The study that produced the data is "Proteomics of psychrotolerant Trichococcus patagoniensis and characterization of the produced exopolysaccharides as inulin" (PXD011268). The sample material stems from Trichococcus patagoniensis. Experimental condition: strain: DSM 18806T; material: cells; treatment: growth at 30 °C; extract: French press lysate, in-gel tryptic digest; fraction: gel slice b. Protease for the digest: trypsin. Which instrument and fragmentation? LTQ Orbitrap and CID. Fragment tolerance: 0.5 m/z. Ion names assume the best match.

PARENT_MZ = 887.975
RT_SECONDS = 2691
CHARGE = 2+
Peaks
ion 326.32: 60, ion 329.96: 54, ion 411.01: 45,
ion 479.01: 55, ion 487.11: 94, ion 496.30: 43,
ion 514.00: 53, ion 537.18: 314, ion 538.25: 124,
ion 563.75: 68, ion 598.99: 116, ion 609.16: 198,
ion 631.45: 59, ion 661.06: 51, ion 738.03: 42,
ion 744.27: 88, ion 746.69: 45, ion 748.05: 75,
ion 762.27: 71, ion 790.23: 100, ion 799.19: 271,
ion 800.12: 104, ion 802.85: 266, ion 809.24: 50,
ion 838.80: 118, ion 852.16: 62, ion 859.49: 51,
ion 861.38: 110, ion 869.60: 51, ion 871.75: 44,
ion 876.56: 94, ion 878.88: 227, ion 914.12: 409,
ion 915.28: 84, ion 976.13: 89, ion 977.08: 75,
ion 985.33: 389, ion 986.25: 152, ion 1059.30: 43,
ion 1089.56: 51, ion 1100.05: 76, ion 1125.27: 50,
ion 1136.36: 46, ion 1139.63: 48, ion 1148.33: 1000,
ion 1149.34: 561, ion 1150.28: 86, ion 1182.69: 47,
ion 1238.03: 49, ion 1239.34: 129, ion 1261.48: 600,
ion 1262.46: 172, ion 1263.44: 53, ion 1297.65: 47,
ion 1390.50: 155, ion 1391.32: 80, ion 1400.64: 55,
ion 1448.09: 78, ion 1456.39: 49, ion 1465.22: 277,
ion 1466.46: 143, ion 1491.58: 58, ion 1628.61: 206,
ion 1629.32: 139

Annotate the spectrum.
514.00 b5 | 537.18 y4 | 538.25 y4 isotope | 609.16 b6-H2O | 762.27 a7 | 790.23 b7 | 799.19 y6 | 800.12 y6 isotope | 802.85 y13++ | 838.80 y14++ | 861.38 b8 | 878.88 p-H2O++ | 914.12 y7 | 915.28 y7 isotope | 985.33 y8 | 986.25 y8 isotope | 1148.33 y9 | 1149.34 y9 isotope | 1261.48 y10 | 1262.46 y10 isotope | 1390.50 y11 | 1391.32 y11 isotope | 1491.58 y12 | 1628.61 b14

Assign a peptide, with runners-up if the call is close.
- VALTEIYADFDKVYK: 99%

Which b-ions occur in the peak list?
b5, b7, b8 and b14.

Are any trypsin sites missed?
The count is 1, after K12.